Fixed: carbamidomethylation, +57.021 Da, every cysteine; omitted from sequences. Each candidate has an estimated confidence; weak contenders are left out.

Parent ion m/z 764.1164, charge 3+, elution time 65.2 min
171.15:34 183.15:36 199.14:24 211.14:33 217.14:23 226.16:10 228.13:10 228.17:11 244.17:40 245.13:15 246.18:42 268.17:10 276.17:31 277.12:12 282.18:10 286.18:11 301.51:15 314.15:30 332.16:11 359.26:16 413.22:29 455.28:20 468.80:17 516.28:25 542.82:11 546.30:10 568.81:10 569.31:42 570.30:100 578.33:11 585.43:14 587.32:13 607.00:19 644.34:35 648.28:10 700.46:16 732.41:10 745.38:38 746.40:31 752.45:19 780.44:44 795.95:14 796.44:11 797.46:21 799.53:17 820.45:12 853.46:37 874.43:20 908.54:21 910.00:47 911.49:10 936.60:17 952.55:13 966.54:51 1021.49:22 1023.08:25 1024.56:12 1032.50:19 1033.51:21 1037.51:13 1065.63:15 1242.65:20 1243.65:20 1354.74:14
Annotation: y2-H2O (228.17), y2 (246.18), y3 (359.26), b4 (455.28), y8²⁺ (468.80), b5 (570.30), y5 (585.43), y6 (700.46), b13²⁺ (746.40), a7 (752.45), b7 (780.44), b14²⁺ (795.95), y7 (799.53), b15²⁺ (853.46), b8 (908.54), b16²⁺ (910.00), y8 (936.60), b17²⁺ (966.54), b18²⁺ (1023.08), y9 (1065.63), b12 (1354.74)
Best hit: AVQRDPLKGFLEHVDLLLVK (99%)
Formula: C106H176N28O28
Calculated monoisotopic mass: 2289.3209 Da
Precursor error: +2.8 ppm
Share of listed intensity explained: 41%
From protein: Large ribosomal subunit protein bL25 (rplY, A0ABY6I6D6)
Organism: Streptomyces peucetius
Order not fixed by the main ion series: A1-R4, P6-L7, G9-L11, V19-K20

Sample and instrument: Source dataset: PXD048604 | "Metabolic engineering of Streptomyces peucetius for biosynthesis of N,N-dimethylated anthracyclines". Species of origin: Streptomyces peucetius subsp. caesius. The proteins underwent trypsin digestion. The instrument was Q Exactive HF, and the fragmentation method was HCD.